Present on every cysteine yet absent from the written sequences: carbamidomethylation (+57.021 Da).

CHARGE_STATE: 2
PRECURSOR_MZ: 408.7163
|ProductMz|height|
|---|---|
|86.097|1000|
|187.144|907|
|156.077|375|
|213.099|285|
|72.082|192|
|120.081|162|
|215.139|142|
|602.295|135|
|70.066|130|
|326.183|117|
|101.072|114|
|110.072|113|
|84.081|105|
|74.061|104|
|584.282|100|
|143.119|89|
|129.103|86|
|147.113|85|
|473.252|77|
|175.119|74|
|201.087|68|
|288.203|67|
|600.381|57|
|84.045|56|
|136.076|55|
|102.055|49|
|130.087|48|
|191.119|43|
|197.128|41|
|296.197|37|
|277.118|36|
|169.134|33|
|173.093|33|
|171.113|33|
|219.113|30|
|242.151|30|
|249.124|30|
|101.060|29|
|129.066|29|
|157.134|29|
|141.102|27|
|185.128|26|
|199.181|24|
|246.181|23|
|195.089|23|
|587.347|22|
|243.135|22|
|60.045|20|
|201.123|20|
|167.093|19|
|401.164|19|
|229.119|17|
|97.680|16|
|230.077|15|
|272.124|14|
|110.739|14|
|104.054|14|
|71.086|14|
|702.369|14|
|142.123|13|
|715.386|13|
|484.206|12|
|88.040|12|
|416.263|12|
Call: TLEFLGH
Probability: 99%
Molecular formula: C38H57N9O11; Calculated mass: 815.4178 Da; Precursor mass error: +0.4 ppm; Matched intensity: 69%; Measured neutral mass: 815.418 Da
Annotation:
- y1+, 156.077
- y2+, 213.099
- y3+, 326.183
- y4+, 473.252
- y5+, 602.295
- y6+, 715.386
- b2+, 215.139
- y2-H2O+, 195.089
- y5-H2O+, 584.282
- b2-H2O+, 197.128
- a1+, 74.061
- a2+, 187.144
- internal LG-CO, 143.119
- internal LG, 171.113
- internal LE, 243.135
- internal EF-CO, 249.124
- internal EF, 277.118
- imm(E-H2O), 84.045
- imm(L/I), 86.097
- imm(E), 102.055
- imm(H), 110.072
- imm(F), 120.081

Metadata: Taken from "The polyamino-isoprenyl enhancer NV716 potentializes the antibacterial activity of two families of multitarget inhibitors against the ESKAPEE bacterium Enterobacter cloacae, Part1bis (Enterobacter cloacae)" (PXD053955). The sample was obtained from Enterobacter cloacae. Digestion: trypsin. Run on Q Exactive Plus. Multiply charged fragments may be listed at their singly charged m/z, since the data were charge-deconvoluted.